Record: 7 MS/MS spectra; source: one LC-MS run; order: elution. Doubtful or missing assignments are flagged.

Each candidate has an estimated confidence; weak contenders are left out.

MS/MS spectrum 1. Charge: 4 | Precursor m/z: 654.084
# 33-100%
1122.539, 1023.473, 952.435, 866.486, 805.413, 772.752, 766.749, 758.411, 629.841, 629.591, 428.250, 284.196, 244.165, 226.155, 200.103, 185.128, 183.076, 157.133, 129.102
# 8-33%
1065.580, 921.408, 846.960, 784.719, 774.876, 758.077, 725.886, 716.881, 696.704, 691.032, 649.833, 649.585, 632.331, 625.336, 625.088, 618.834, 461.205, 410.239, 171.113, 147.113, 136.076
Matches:
  AQSGPVRSGPKPFSAPKPQTS(+79.97)PSPK | likely, 65%
  AQSGPVRSGPKPFSAPKPQT(+79.97)SPSPK | long shot, 15%
  AQSGPVRSGPKPFSAPKPQTSPS(+79.97)PK | long shot, 5%
Positional isomers that this scan does not fully resolve.
Protein's organism: Homo sapiens
Fragment annotation (top candidate): 147.113 (y1), 244.165 (y2), 428.250 (y4), 921.408 (y8), 461.205 (y8++), 774.876 (y14++), 805.413 (y23+++), 200.103 (b2), 1065.580 (b11), 846.960 (b17++), 129.102 (y1-H2O), 226.155 (y2-H2O), 410.239 (y4-H2O), 183.076 (b2-NH3), 629.591 (p-H3PO4++++), 649.585 (p-H2O++++), 649.833 (p-NH3++++), 629.841 (p-H3PO4++++ M+1)

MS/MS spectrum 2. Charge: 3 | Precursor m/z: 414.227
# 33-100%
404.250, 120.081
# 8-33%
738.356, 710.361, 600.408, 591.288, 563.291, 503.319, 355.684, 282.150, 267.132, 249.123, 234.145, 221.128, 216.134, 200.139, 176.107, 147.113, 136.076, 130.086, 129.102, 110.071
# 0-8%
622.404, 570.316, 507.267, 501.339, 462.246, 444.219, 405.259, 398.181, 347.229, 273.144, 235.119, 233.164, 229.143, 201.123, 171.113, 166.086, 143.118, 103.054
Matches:
  TGREFFVGLSK | near certain, 99%
Molecular formula: C57H89N15O16
Cleavage: one end was not made by the enzyme
Residues the ladder does not order: G2-E4
Fragment annotation: 147.113 (y1), 234.145 (y2), 347.229 (y3), 404.250 (y4), 503.319 (y5), 570.316 (y10++), 444.219 (b4), 591.288 (b5), 738.356 (b6), 129.102 (y1-H2O), 130.086 (y1-NH3), 216.134 (y2-H2O), 563.291 (a5), 710.361 (a6), 143.118 (GL-CO internal), 171.113 (GL internal), 201.123 (LS internal), 120.081 (immonium F)

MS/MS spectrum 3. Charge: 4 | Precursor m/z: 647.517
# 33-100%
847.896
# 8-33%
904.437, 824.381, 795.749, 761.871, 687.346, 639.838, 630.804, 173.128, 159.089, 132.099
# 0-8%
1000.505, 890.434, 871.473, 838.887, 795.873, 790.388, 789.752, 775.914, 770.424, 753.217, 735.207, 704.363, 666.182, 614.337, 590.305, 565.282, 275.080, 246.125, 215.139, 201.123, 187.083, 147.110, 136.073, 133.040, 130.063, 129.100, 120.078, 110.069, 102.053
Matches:
  C(+57.02)DC(+57.02)TESWGGC(+57.02)IMEETGVSHSRK with an M+1 precursor | near certain, 99%
Molecular formula: C102H160N32O39S4
Protein's organism: Homo sapiens
Residues the ladder does not order: C1-E5, G9-C10, G16-V17, S18-R21
Fragment annotation: 147.110 (y1), 614.337 (y5), 770.424 (y7), 871.473 (y8), 1000.505 (y9), 565.282 (y10++), 630.804 (y11++), 687.346 (y12++), 795.873 (y14++), 824.381 (y15++), 666.182 (b5), 753.217 (b6), 735.207 (b6-H2O), 133.040 (a1), 275.080 (GGC(+57.02) internal), 110.069 (immonium H), 159.089 (immonium W)

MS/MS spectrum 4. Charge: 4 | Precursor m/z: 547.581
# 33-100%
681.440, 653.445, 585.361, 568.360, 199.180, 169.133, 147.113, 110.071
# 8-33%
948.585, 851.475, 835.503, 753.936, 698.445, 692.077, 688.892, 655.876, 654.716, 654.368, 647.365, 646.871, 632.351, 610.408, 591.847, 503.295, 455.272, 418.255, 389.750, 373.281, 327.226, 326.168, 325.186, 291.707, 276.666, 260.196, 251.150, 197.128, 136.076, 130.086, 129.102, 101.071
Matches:
  LIGRGLAPVQAYLHIPDIIK | near certain, 99%
Molecular formula: C103H171N27O25
Protein's organism: Homo sapiens
Cleavage: one end was not made by the enzyme
Residues the ladder does not order: I2-L6, A11-Y12, P16-D17
Fragment annotation: 147.113 (y1), 260.196 (y2), 373.281 (y3), 585.361 (y5), 698.445 (y6), 835.503 (y7), 418.255 (y7++), 948.585 (y8), 591.847 (y10++), 655.876 (y11++), 753.936 (y13++), 692.077 (y19+++), 610.408 (b6), 681.440 (b7), 389.750 (b8++), 129.102 (y1-H2O), 130.086 (y1-NH3), 646.871 (y11-H2O++), 647.365 (y11-NH3++), 199.180 (a2), 653.445 (a7), 169.133 (PV-CO internal), 197.128 (PV internal), 251.150 (LH internal), 325.186 (PVQ internal), 326.168 (IPD internal), 101.071 (immonium Q), 110.071 (immonium H), 136.076 (immonium Y)

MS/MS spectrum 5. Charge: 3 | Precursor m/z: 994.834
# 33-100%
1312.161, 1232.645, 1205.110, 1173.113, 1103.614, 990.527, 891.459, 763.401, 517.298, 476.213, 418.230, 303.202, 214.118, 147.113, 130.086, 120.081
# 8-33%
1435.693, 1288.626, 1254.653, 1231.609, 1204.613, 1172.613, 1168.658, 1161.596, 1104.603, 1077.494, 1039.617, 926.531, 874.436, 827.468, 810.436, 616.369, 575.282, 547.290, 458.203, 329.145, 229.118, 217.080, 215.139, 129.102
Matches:
  GGVFDVSNADRLGFSEVELVQM(+15.99)VVDGVK | near certain, 99%
Molecular formula: C130H208N34O44S
Protein's organism: Homo sapiens
Cleavage: one end was not made by the enzyme
Residues the ladder does not order: G1-V3, F4-D5, S7-L12, S15-V17, G26-V27
Fragment annotation: 147.113 (y1), 303.202 (y3), 418.230 (y4), 517.298 (y5), 616.369 (y6), 763.401 (y7), 891.459 (y8), 990.527 (y9), 1103.614 (y10), 1232.645 (y11), 1204.613 (y22++), 214.118 (b3), 476.213 (b5), 575.282 (b6), 1231.609 (b12), 1288.626 (b13), 1435.693 (b14), 129.102 (y1-H2O), 130.086 (y1-NH3), 874.436 (y8-NH3), 926.531 (y9-CH4SO), 1039.617 (y10-CH4SO), 1168.658 (y11-CH4SO), 1172.613 (y22-CH4SO++), 458.203 (b5-H2O), 547.290 (a6), 217.080 (SE internal), 229.118 (EV internal), 120.081 (immonium F), 1173.113 (y22-CH4SO++ M+1), 1205.110 (y22++ M+1)

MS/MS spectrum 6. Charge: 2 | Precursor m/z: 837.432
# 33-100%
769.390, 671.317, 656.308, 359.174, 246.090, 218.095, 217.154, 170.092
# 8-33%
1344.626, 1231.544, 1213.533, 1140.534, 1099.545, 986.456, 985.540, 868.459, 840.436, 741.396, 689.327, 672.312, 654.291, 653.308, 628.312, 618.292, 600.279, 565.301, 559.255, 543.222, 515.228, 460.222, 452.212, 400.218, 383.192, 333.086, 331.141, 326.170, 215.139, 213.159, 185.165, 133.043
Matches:
  NMITGTAPLDGC(+57.02)ILVV | near certain, 99%
Molecular formula: C72H124N18O23S2
Protein's organism: Homo sapiens
Cleavage: one end was not made by the enzyme
Residues the ladder does not order: N1-M2, G5-T6, P8-C12
Fragment annotation: 217.154 (y2), 985.540 (y9), 246.090 (b2), 359.174 (b3), 460.222 (b4), 618.292 (b6), 689.327 (b7), 1231.544 (b12), 1344.626 (b13), 600.279 (b6-H2O), 671.317 (b7-H2O), 1213.533 (b12-H2O), 218.095 (a2), 185.165 (LV-CO internal), 213.159 (LV internal), 215.139 (IT internal), 326.170 (PLD internal), 331.141 (GC(+57.02)I internal), 333.086 (DGC(+57.02) internal), 383.192 (PLDG internal), 543.222 (PLDGC(+57.02) internal), 656.308 (PLDGC(+57.02)I internal), 133.043 (immonium C(cam))

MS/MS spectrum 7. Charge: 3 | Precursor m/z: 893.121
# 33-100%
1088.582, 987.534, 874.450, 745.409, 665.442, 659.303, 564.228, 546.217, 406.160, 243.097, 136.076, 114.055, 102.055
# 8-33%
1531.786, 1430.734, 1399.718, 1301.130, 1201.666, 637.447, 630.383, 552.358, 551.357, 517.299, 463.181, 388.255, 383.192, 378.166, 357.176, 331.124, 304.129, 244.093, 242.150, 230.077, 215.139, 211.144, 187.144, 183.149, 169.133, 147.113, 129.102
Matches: no confident match

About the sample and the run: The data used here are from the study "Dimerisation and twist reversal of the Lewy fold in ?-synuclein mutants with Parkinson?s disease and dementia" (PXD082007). The sample was taken from Homo sapiens. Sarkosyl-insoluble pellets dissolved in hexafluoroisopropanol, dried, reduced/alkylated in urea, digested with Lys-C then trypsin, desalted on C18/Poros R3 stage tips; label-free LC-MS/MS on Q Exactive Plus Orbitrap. Sample details: material: brain; extract: sarkosyl-insoluble fraction; method: label-free LC-MS/MS, Q Exactive Plus. Enzyme: trypsin. How were the ions fragmented? By HCD.